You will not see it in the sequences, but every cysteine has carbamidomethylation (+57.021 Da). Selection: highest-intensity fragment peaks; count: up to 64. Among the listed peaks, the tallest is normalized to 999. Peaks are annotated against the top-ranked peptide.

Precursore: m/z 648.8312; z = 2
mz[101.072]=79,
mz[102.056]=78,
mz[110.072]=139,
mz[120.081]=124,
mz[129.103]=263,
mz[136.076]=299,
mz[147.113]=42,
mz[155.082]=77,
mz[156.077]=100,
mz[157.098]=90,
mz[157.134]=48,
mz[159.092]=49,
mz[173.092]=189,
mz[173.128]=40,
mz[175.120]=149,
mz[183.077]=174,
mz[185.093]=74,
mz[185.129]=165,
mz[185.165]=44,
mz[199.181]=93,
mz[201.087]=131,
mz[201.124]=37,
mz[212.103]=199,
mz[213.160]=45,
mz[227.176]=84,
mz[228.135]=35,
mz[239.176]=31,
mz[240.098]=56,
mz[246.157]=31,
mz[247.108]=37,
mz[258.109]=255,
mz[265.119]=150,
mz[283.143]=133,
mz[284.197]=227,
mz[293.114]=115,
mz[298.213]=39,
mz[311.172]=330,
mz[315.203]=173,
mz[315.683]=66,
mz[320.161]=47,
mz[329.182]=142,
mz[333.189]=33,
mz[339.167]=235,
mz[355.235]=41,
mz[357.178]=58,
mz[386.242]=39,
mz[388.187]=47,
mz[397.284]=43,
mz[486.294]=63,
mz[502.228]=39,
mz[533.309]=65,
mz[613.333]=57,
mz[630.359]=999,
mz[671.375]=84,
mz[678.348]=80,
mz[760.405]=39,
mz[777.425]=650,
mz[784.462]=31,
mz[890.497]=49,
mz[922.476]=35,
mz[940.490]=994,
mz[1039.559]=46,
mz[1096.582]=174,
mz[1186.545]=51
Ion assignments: y1 at 175.120; y2 at 246.157; y3 at 333.189; y5 at 533.309; y6 at 630.359; y6++ at 315.683; y7 at 777.425; y8 at 940.490; y9 at 1039.559; y10 at 1096.582; b2 at 201.087; b3 at 258.109; b4 at 357.178; y6-NH3 at 613.333; y7-NH3 at 760.405; y8-H2O at 922.476; b2-H2O at 183.077; b3-H2O at 240.098; b4-H2O at 339.167; b5-H2O at 502.228; a1 at 102.056; a2 at 173.092; a4 at 329.182; internal GV-CO at 129.103; internal GV at 157.098; internal SL-CO at 173.128; internal PS at 185.093; internal SL at 201.124; internal AGV at 228.135; internal GVY at 320.161; imm F at 120.081; imm Y at 136.076
Candidate peptides:
1) EAGVYFPSLSAR (confidence 99%)
Mods: none
Molecular formula: C59H89N15O18
Intensity explained: 66%
Bonds covered: 9 of 11
Species: Streptomyces rimosus
Precursor neutral mass: 1295.648 Da
Stretches of unproven order: E1-A2, S8-L9

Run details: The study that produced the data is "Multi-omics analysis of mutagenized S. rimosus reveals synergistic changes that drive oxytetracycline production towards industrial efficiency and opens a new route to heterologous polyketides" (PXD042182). The sample is from Streptomyces rimosus subsp. rimosus. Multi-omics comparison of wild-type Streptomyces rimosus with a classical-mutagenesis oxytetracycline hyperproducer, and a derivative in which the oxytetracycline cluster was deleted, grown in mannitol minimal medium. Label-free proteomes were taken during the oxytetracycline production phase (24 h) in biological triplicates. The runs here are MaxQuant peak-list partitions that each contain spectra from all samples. The sample: material: cells. The enzyme used for digestion was trypsin. Analysis was carried out on Q Exactive HF. Fragments with a clear isotope pattern were recalculated as singly charged ions.